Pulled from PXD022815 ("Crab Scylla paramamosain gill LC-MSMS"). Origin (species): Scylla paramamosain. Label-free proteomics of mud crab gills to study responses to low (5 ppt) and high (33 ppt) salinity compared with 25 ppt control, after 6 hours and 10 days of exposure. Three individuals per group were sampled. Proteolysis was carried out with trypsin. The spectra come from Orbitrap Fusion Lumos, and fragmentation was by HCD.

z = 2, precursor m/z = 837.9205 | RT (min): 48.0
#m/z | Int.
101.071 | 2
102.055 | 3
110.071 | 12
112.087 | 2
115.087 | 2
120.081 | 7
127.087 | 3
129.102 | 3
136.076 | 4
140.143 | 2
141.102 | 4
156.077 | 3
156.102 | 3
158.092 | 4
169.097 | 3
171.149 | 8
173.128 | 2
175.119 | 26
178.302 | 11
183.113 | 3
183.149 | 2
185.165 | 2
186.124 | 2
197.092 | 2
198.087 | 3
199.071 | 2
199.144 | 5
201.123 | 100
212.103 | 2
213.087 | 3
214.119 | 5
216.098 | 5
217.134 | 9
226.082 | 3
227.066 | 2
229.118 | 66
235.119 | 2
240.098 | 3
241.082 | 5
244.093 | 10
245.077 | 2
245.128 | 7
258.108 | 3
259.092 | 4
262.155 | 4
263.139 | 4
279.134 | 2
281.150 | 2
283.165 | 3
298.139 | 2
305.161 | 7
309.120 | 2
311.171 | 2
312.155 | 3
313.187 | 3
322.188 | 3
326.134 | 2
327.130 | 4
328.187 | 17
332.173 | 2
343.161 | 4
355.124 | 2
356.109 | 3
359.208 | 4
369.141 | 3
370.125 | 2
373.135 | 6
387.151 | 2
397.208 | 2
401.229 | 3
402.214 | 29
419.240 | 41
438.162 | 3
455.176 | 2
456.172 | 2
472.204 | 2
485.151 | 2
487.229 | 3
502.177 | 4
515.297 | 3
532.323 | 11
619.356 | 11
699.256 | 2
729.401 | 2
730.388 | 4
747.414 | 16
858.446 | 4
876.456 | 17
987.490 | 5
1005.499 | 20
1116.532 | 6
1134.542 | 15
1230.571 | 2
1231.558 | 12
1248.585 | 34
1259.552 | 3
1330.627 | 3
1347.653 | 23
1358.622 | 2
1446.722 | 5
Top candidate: DIVVNEEEQSLPFR
Conf.: 99%
Modified residues: none
Calculated mass: 1673.8261 Da
Precursor error: +0.2 ppm
Intensity explained: 82%
Bonds covered: 12 of 13
From protein: Uncharacterized protein (O3P69_001928, A0AAW0V1G2)
Position in protein: 97-110
Organism: Scylla paramamosain
Measured neutral mass: 1673.826 Da
Cleavage: one end was not made by the enzyme
Order taken from the database: D1-I2
Fragment matches: immonium Q = 101.071, immonium E = 102.055, immonium R-NH3 = 112.087, immonium F = 120.081, y1-NH3 = 158.092, internal-VV-CO = 171.149, y1 = 175.119, internal-VN-CO = 186.124, internal-QS-H2O = 198.087, internal-VV = 199.144, a2 = 201.123, internal-VN = 214.119, internal-QS = 216.098, internal-PF-CO = 217.134, internal-NE-H2O = 226.082, b2 = 229.118, internal-EQ-H2O = 240.098, internal-EE-H2O = 241.082, internal-NE = 244.093, internal-PF = 245.128, internal-EQ = 258.108, internal-EE = 259.092, y2-NH3 = 305.161, internal-VVN = 313.187, y2 = 322.188, b3 = 328.187, internal-VNE = 343.161, internal-NEE-H2O = 355.124, internal-EEQ-H2O = 369.141, internal-NEE = 373.135, internal-EEQ = 387.151, y3-H2O = 401.229, y3-NH3 = 402.214, y3 = 419.240, internal-VNEE = 472.204, internal-NEEE = 502.177, y4-NH3 = 515.297, y4 = 532.323, y5 = 619.356, y6-H2O = 729.401, y6-NH3 = 730.388, y6 = 747.414, y7-H2O = 858.446, y7 = 876.456, y8-H2O = 987.490, y8 = 1005.499, y9-H2O = 1116.532, y9 = 1134.542, y10-H2O = 1230.571, y10-NH3 = 1231.558, y10 = 1248.585, y11-NH3 = 1330.627, y11 = 1347.653, y12 = 1446.722